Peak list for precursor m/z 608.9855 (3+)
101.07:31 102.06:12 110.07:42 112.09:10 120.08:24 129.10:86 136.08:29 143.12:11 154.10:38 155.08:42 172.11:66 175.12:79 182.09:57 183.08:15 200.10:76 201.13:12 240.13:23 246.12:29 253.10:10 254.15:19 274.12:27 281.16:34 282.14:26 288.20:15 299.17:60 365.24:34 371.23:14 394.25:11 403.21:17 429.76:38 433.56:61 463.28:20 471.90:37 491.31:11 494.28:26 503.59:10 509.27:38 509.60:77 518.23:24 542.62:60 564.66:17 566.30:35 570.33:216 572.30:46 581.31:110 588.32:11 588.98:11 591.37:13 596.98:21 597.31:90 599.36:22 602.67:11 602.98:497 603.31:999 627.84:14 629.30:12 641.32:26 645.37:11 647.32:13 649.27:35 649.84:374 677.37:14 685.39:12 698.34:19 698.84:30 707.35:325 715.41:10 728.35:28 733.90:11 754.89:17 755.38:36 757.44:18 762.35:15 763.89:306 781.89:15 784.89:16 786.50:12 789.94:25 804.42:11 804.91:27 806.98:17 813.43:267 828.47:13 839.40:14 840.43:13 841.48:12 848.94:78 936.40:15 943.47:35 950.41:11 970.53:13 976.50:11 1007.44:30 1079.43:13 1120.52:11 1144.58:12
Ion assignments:
m/z 175.12: y1
m/z 288.20: y2
m/z 365.24: y6++
m/z 429.76: y7++
m/z 494.28: y8++
m/z 581.31: y9++
m/z 649.84: y10++
m/z 707.35: y11++
m/z 763.89: y12++
m/z 509.60: y12+++
m/z 813.43: y13++
m/z 542.62: y13+++
m/z 848.94: y14++
m/z 566.30: y14+++
m/z 200.10: b2
m/z 299.17: b3
m/z 599.36: y5-NH3
m/z 970.53: y8-NH3
m/z 1144.58: y9-NH3
m/z 572.30: y9-H2O++
m/z 641.32: y10-NH3++
m/z 698.34: y11-H2O++
m/z 698.84: y11-NH3++
m/z 754.89: y12-H2O++
m/z 755.38: y12-NH3++
m/z 804.42: y13-H2O++
m/z 804.91: y13-NH3++
m/z 840.43: y14-NH3++
m/z 182.09: b2-H2O
m/z 183.08: b2-NH3
m/z 281.16: b3-H2O
m/z 282.14: b3-NH3
m/z 394.25: b4-H2O
m/z 509.27: b5-H2O
m/z 647.32: b6-NH3
m/z 950.41: b8-NH3
m/z 101.07: a1
m/z 172.11: a2
m/z 602.98: prec-H2O+++
m/z 603.31: prec-NH3+++
m/z 102.06: immonium E
m/z 110.07: immonium H
m/z 112.09: immonium R-NH3
First choice: QAVLDHC(+71.04)EELARTLR
Posterior probability: 90%
Also possible: none found
Mods: propionamide on C7 | Molecular formula: C76H129N25O25S | Calculated mass: 1823.9312 Da | Precursor mass error: +1.9 ppm | Matched intensity: 75% | Backbone bonds with an ion: 11 of 14 | Protein's organism: Akkermansia muciniphila

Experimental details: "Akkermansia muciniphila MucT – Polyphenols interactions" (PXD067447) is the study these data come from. The origin of the sample is Akkermansia muciniphila ATCC BAA-835. The sample: strain: MucT (ATCC BAA-835); material: cells; medium: basal medium; treatment: vehicle control; time: 12 h. Cleaved with trypsin. Mass spectrometer: Orbitrap Exploris 480. Fragmentation method: HCD.